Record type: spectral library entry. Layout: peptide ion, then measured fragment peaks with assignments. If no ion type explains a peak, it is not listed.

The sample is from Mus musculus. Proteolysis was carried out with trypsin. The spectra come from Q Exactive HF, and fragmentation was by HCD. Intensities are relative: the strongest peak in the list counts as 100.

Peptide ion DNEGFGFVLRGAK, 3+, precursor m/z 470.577
102.055 9 immonium E
120.081 100 immonium F
129.102 21 y1-H2O
130.086 20 y1-NH3
147.113 31 y1
177.102 48 int. GF-CO
201.123 8 y2-NH3
202.082 12 a2
205.097 21 int. GF
212.066 11 b2-H2O
213.051 21 b2-NH3
230.077 32 b2
262.118 8 int. GFG
275.172 7 y3
322.216 11 y6^2
342.093 11 b3-NH3
395.751 16 y7^2
399.114 7 b4-NH3
424.261 78 y8^2
431.272 11 y4
497.795 28 y9^2
526.303 29 y10^2
544.357 41 y5
581.822 16 y11-H2O^2
590.826 13 y11^2
643.424 51 y6
790.494 14 y7
847.513 44 y8
Chance of being right: 99%